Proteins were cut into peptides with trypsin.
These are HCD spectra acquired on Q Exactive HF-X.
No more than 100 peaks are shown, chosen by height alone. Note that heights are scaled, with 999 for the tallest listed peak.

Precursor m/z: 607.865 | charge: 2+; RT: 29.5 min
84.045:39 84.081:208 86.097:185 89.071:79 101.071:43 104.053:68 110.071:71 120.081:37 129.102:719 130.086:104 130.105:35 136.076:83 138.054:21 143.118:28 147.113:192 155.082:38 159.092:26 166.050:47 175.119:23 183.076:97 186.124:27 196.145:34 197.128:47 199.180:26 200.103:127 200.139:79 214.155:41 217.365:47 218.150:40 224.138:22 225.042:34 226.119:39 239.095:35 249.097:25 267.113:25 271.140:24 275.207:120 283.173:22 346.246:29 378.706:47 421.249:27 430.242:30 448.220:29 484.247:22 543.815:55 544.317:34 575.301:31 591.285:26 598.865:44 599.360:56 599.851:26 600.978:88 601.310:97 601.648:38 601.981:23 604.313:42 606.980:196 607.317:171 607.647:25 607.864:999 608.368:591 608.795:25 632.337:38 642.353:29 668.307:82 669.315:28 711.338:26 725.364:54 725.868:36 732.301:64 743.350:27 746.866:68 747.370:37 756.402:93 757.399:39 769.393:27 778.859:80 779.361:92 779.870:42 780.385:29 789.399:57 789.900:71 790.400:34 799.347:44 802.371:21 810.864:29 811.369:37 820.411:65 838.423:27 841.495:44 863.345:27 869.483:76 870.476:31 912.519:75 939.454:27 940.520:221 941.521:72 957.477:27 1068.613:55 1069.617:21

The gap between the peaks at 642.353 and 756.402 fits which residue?
The match is asparagine (N): gap 114.049, residue mass 114.043.

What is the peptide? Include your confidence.
SGRDLINLAKK [98%]

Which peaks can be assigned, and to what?
84.081 imm(K-NH3)
86.097 imm(L/I)
129.102 y1-H2O
130.086 y1-NH3
130.105 y1-H2O isotope
147.113 y1
275.207 y2
346.246 y3
378.706 b7 2+
598.865 precursor-H2O 2+
607.864 precursor 2+
608.368 precursor 2+ isotope
642.353 b6
756.402 b7
757.399 b7 isotope
869.483 b8
940.520 b9
941.521 b9 isotope
1068.613 b10
1069.617 b10 isotope